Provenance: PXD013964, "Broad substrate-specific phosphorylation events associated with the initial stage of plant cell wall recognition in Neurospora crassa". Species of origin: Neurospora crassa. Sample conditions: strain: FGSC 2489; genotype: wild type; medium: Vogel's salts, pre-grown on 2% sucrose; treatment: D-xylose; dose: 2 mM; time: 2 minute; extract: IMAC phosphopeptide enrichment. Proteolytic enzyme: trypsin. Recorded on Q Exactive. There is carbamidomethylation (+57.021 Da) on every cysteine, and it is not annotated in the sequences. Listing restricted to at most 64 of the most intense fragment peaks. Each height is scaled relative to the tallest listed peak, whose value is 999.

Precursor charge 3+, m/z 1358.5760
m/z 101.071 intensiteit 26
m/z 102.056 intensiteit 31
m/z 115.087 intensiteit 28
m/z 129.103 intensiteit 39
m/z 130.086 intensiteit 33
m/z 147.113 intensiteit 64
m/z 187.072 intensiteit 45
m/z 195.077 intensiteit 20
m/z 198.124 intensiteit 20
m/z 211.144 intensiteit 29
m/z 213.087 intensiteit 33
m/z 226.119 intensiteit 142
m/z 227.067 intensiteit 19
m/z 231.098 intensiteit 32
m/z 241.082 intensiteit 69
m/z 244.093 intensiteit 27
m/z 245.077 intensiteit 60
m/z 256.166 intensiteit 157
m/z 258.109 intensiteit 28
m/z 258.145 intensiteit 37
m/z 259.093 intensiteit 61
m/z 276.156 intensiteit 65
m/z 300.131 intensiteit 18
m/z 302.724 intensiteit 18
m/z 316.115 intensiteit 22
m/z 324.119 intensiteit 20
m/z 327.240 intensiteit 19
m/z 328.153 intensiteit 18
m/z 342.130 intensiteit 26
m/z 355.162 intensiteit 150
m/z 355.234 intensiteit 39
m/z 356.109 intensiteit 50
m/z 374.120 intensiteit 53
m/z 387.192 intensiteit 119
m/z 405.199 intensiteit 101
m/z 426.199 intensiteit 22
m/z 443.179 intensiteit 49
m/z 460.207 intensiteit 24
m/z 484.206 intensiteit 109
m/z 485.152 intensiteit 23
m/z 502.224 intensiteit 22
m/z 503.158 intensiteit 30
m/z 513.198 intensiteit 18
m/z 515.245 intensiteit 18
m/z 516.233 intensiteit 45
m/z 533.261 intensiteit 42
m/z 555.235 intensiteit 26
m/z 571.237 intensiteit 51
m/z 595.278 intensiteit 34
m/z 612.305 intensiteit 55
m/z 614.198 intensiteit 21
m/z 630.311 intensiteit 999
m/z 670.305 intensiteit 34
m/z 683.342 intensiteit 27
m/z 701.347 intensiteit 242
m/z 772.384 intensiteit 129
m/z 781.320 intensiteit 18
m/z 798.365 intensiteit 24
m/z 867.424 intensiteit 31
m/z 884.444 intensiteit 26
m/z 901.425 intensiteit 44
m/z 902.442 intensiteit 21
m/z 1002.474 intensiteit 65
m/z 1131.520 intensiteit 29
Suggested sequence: AAIVNGQTEPTEDQVQAGEEDEEEEDEETEAAPQEEK
Est. probability: 90%
Modified residues: none
Formula: C164H253N43O78
Calculated mass: 4072.7153 Da
Precursor error: -2.2 ppm
Explained intensity: 91%
Bonds covered: 13 of 36
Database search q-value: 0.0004
Protein match: Nucleosome assembly protein (naf-1, F5HGC3)
Location: 130-166
Species: Neurospora crassa
Precursor neutral mass: 4072.706 Da
Peak assignments: y5 630.311, y6 701.347, b3 256.166, internal PQE 355.162, internal PQ 226.119, y7 772.384, y3-H2O 387.192, internal PQEE 484.206, y3 405.199, internal EE-H2O 241.082, y2 276.156, y9 1002.474, y1 147.113, internal EE 259.093, internal ED 245.077, y5-H2O 612.305, internal EED 374.120, internal PTEDQ 571.237, internal EED-H2O 356.109, internal PTED 443.179, internal GE 187.072, y4-NH3 516.233, y8 901.425, y4 533.261, y1-H2O 129.103, b4 355.234, y2-H2O 258.145, internal PTEDQV 670.305, internal TE-H2O 213.087, y1-NH3 130.086, internal TE 231.098, b9-NH3 867.424, imm. E 102.056, y10 1131.520, a2 115.087, internal QE 258.109, internal DQ 244.093, y6-H2O 683.342, imm. Q 101.071, b9 884.444, internal GEE 316.115, internal APQE 426.199, internal PQ-CO 198.124, internal ED-H2O 227.067, a4 327.240, internal TEP 328.153, y4-H2O 515.245, internal NGQ 300.131